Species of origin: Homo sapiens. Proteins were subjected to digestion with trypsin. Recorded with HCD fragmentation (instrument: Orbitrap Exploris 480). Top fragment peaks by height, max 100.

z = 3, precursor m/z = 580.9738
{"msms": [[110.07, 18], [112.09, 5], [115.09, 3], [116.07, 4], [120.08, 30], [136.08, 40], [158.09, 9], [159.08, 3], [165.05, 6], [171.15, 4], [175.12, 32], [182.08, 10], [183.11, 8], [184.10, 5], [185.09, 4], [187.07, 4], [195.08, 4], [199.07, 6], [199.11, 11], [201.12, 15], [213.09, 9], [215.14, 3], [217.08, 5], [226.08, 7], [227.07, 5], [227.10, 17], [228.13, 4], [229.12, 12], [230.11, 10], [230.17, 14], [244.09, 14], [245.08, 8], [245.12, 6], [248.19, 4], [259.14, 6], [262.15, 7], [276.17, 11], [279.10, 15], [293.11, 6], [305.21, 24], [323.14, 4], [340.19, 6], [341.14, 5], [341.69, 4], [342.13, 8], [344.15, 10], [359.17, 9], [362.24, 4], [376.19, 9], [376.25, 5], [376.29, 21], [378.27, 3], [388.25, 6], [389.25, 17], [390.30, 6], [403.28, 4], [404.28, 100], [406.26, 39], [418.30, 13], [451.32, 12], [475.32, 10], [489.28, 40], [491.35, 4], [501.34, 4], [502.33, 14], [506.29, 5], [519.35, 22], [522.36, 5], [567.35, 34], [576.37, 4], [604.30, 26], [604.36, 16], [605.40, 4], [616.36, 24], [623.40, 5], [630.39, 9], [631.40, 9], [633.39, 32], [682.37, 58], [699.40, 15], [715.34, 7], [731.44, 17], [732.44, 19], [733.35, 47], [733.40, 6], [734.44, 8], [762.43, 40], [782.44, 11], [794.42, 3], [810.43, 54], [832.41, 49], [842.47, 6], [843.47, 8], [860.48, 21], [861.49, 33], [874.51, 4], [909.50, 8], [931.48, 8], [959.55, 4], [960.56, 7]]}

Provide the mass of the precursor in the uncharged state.
Using (m/z − 1.00728) × 3, the mass is 1739.900 Da.

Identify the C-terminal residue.
It is arginine (R).

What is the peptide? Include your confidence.
(+304.21)-VYDQVVEDLNSR
Reliability: 99%

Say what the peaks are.
- 175.12: y1 +R
- 262.15: y2 +S
- 376.19: y3 +N
- 489.28: y4 +L
- 604.30: y5 +D
- 733.35: y6 +E
- 832.41: y7 +V
- 931.48: y8 +V
- 404.28: b1 +(+304.21)-V
- 567.35: b2 +Y
- 682.37: b3 +D
- 810.43: b4 +Q
- 909.50: b5 +V
- 158.09: y1-NH3
- 245.12: y2-NH3
- 359.17: y3-NH3
- 715.34: y6-H2O
- 376.29: a1
- 782.44: a4
- 201.12: internal VE-CO
- 217.08: internal ED-CO
- 227.07: internal ED-H2O
- 228.13: internal QV
- 229.12: internal VE
- 244.09: internal DQ
- 245.08: internal ED
- 279.10: internal YD
- 344.15: internal VED
- 112.09: immonium R-NH3
- 136.08: immonium Y
- 305.21: whole tag

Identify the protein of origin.
RNA polymerase II subunit A C-terminal domain phosphatase SSU72 (SSU72, Q9NP77), residues 115 to 126.

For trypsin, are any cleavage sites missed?
No site was missed.

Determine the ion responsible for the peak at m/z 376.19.
The ion at m/z 376.19 is y3, corresponding to the last 3 residues (NSR), charge 1+.

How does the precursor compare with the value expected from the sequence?
Theoretical m/z 580.9744; mass error -1.1 ppm.